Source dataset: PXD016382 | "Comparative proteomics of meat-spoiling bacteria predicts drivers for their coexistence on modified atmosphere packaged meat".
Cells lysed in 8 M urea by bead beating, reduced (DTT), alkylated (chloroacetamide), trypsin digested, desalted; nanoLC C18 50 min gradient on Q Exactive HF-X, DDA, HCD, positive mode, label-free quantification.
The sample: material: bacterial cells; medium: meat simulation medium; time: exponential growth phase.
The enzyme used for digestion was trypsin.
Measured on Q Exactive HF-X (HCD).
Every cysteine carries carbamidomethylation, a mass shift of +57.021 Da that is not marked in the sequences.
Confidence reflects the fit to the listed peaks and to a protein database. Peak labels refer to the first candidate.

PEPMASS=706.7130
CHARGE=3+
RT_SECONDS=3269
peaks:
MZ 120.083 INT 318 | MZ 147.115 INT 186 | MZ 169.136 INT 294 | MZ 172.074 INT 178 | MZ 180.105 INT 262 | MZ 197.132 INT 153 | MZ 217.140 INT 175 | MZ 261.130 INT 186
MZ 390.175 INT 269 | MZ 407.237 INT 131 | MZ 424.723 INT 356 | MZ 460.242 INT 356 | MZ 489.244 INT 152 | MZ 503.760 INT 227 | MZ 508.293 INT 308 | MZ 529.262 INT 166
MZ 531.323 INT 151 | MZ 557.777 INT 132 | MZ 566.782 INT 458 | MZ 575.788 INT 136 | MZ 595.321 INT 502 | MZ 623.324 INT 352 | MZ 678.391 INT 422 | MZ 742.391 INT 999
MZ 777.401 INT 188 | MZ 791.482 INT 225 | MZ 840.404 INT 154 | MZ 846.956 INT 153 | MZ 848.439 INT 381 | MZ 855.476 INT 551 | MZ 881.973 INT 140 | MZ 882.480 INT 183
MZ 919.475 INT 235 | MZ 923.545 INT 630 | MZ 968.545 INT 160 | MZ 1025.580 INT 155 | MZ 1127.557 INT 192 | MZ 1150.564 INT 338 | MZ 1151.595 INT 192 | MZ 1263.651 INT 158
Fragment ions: 147.115: y1 | 407.237: y3 | 595.321: y5 | 742.391: y6 | 855.476: y7 | 1025.580: y9 | 508.293: b5 | 623.324: b6 | 777.401: b8 | 848.439: b9 | 424.723: b9^2+ | 919.475: b10 | 460.242: b10^2+ | 503.760: b11^2+ | 1150.564: b13 | 575.788: b13^2+ | 1263.651: b14 | 531.323: y5-CH4SO | 678.391: y6-CH4SO | 791.482: y7-CH4SO | 566.782: b13-H2O^2+ | 261.130: internal-M[+15.9949]L | 120.083: Imm-F
Possible identities:
#1 SIGHIDPGAASSGLLFSTM[+15.9949]LK, 99%
PTMs: oxidation on M19
Monoisotopic mass: 2117.0827 Da
Error: +16.3 ppm
Cleavages seen: 13 of 20
Protein match: phosphoenolpyruvate--glycerone phosphotransferase (dhaL, A0A1D2KTQ8)
Position in protein: 172-192
Protein's organism: Brochothrix thermosphacta
Order taken from the database: S1-I5, P7-G8, S17-T18, M19-L20